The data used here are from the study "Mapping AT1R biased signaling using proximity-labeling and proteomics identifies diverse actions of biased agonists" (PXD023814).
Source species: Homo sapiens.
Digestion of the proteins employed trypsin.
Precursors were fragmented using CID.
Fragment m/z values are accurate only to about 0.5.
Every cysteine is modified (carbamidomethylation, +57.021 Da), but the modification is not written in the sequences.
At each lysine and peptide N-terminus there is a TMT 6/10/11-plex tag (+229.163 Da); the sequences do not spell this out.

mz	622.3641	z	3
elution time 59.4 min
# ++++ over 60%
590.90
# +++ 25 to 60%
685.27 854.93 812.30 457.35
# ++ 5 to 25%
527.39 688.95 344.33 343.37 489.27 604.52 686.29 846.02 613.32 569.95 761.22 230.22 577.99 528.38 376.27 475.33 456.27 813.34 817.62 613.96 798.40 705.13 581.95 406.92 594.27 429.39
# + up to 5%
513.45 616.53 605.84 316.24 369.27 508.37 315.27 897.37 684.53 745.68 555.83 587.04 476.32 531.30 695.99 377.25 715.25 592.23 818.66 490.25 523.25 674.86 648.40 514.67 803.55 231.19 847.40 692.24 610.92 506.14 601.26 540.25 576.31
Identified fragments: 489.27 y5, 715.25 y7, 812.30 y8, 590.90 y11++, 648.40 y12++, 344.33 b1, 457.35 b2, 685.27 b4, 343.37 b4++, 798.40 b5, 897.37 b6, 527.39 b7++, 688.95 b10++, 817.62 b13++, 846.02 b14++, 316.24 a1, 761.22 b12++ or y14++, 490.25 y5 isotope, 686.29 b4 isotope, 813.34 y8 isotope
Best candidate: NILDIVRPPESGLGR
Est. probability: 0.99
PTMs: only the fixed ones; Mass error: -1.5 ppm; Backbone bonds with an ion: 11 of 14; From protein: Epidermal growth factor receptor kinase substrate 8 (EPS8, Q12929); Observed mass: 1864.070 Da; Specificity: one end was not made by the enzyme; Order not fixed by the main ion series: P9-E10, S11-L13